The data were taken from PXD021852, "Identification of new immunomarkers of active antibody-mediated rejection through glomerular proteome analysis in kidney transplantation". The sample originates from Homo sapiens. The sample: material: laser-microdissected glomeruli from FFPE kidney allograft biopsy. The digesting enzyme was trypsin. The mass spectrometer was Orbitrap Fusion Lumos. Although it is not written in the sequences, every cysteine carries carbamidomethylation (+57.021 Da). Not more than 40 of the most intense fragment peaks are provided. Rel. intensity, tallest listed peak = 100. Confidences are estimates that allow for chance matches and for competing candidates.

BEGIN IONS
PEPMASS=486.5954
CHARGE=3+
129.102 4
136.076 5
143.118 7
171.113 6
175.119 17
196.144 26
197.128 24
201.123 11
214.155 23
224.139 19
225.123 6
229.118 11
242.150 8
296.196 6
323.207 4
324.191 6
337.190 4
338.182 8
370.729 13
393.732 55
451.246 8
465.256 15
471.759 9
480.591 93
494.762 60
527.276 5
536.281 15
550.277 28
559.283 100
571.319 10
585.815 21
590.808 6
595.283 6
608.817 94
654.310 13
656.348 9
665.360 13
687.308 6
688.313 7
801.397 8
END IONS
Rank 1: QLVESDINS[+27.9949]LRR - 0.85
PTMs: formylation on S9; Precursor mass error: +0.7 ppm; Matched intensity: 74%; From protein: Keratin, type I cuticular Ha3-II (KRT33B, Q14525); Taxon: Homo sapiens; Neutral mass: 1456.764 Da; Stretches of unproven order: N8-R11
Fragment annotation:
  175.119 y1
  201.123 internal VE-CO
  214.155 a2
  224.139 b2-H2O
  225.123 b2-NH3
  229.118 internal VE
  242.150 b2
  323.207 b3-H2O
  324.191 b3-NH3
  337.190 y5++
  393.732 y6++
  451.246 y7++
  480.591 precursor-H2O+++
  494.762 y8++
  550.277 y9-H2O++
  559.283 y9++
  608.817 y10++
  654.310 b6-H2O
  656.348 y5-NH3
  665.360 y11++